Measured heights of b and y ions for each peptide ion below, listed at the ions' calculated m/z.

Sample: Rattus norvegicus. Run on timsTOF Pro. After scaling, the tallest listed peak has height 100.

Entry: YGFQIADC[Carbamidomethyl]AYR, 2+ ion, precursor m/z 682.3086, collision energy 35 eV
338.1823	32	y2
409.2194	33	y3
496.2191	54	b4
569.2501	32	y4
609.3031	32	b5
755.3141	100	y6
868.3982	70	y7
996.4567	60	y8

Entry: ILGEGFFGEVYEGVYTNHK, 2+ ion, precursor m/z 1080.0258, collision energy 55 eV
227.1754	100	b2
398.2146	39	y3
499.2623	29	y4
662.3256	17	y5
764.3978	85	b7
818.4155	46	y7
947.4581	37	y8
950.4618	41	b9
1049.5303	76	b10
1110.5215	47	y9
1209.5898	8	y10
1338.6324	26	y11
1395.6539	50	y12

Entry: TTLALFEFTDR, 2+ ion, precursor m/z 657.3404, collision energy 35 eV
316.1867	100	b3
387.2238	45	b4
500.3079	72	b5
538.2620	53	y4
667.3046	91	y5
776.4189	89	b7
814.3730	83	y6
927.4570	75	y7
998.4942	36	y8
1111.5782	65	y9

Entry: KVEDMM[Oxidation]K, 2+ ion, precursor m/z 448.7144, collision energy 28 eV
294.1482	53	y2
357.2133	29	b3
425.1887	81	y3
472.2402	43	b4
540.2156	45	y4
603.2807	29	b5
669.2582	100	y5
750.3161	24	b6
768.3267	41	y6

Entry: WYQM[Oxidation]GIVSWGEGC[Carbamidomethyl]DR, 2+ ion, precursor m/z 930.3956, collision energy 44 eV
478.2085	100	b3
693.2621	71	y6
795.3494	74	b6
879.3414	93	y7
966.3734	88	y8
1065.4418	42	y9
1178.5259	74	y10
1382.5828	12	y12